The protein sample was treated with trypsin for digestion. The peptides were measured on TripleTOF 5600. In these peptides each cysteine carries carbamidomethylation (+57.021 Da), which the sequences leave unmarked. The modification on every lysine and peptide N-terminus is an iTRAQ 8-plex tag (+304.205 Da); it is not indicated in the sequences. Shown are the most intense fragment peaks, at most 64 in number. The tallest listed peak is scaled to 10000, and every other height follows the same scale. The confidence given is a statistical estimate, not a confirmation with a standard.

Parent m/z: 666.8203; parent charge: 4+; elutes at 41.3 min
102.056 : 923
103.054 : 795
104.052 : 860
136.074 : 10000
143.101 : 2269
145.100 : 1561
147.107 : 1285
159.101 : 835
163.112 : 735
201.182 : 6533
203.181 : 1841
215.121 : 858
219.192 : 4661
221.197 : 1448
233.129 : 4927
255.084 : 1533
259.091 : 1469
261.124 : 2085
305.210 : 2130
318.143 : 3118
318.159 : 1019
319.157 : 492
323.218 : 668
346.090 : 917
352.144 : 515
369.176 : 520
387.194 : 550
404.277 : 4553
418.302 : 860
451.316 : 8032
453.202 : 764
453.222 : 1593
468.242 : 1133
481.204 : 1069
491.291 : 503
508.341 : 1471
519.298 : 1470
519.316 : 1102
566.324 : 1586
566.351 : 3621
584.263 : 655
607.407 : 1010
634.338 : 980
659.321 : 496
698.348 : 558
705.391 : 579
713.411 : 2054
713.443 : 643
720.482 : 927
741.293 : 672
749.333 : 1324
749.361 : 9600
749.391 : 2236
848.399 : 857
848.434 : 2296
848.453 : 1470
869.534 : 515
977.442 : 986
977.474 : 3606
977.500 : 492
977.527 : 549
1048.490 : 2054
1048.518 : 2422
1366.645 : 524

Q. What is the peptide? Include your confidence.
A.
#1 VN[+0.9840]DDVEAPYGYMEYFDK [98%]

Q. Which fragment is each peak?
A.
m/z 136.07: imm Y
m/z 749.36: b(4)
m/z 451.32: y(1)
m/z 233.13: int PY-CO
m/z 404.28: b(1)
m/z 566.35: y(2)
m/z 977.47: b(6)
m/z 1048.52: b(7)
m/z 848.43: b(5)
m/z 261.12: int PY
m/z 713.41: y(3)
m/z 519.32: b(2)
m/z 634.34: b(3)
m/z 102.06: imm E
m/z 346.09: int N[+0.9840]DD
m/z 104.05: imm M
m/z 741.29: int PYGYME

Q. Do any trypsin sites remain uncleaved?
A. There are none.

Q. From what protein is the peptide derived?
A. Bet v I/Major latex protein domain-containing protein (Ahy_A08g040444, A0A445BZL2), residues 207 to 223 (not unique: other genes encoding it, 4).